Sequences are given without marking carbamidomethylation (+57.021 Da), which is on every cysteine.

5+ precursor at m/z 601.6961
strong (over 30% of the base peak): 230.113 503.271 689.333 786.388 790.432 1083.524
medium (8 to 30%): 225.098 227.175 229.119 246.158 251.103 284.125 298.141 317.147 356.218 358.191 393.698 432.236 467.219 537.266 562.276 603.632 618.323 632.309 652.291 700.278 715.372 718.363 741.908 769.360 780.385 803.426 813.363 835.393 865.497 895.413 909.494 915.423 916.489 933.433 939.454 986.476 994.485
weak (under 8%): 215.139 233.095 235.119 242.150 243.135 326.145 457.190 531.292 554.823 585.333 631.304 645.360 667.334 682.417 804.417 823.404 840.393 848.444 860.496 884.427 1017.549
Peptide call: MTSHPIHTAVEGVSHSLHPAEPGEAWAR (confidence 90%)
Modifications: none
Formula: C131H198N40O40S
Error: +1.0 ppm
Share of listed intensity explained: 41%
Cleavages seen: 13 of 27
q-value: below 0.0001
Precursor neutral mass: 3003.444 Da
Residues whose order the peaks leave open: M1-T2, S3-H4, P5-I6, H7-G12, V13-H18, A27-R28
Peak identities:
mz,ion
233.095,b2
246.158,y2
284.125,int(EPG)
298.141,int(PAE)
326.145,int(TSH)
393.698,y7²⁺
432.236,y3
457.190,b4
503.271,y4
631.304,b12²⁺
632.309,y5
667.334,b6
689.333,y6
769.360,y7-NH3
786.388,y7
915.423,y8
986.476,y9
1083.524,y10

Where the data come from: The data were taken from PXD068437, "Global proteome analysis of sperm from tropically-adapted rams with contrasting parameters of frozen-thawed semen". The biological source of the sample is Ovis aries. Experimental condition: strain: hair sheep. The digest was prepared with trypsin. The experiment used Q Exactive Plus as its mass spectrometer.